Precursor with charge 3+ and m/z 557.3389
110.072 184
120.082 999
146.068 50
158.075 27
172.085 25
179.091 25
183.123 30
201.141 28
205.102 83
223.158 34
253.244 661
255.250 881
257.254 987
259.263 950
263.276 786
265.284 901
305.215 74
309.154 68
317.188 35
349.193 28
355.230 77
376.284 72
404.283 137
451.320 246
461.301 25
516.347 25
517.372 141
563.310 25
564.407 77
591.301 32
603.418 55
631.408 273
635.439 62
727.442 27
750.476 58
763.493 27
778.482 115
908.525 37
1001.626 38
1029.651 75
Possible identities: {"[TMTpro]-VLNFEQAIK[TMTpro]": "very high"}
Modified residues: a TMTpro tag on the N-terminus and a TMTpro tag on K9; Error: -6.6 ppm; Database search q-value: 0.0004
Marked peaks:
120.082 → F immonium
631.408 → b3
451.320 → y1
517.372 → b2
404.283 → b1
778.482 → b4
564.407 → y2
305.215 → tag ion
376.284 → a1
635.439 → y3
603.418 → a3
763.493 → y4

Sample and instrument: In terms of species, the sample is from Cricetulus griseus. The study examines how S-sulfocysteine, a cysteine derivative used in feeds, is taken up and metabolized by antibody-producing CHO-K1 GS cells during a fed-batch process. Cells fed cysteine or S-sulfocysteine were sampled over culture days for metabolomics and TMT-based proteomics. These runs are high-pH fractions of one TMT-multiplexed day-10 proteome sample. Conditions of this sample: run type: fraction series; strain: CHO-K1 GS; material: cells; extract: tryptic peptides, high pH reversed-phase fraction; fraction: fraction 4. The sample was digested using trypsin. The instrument in this experiment was timsTOF Pro.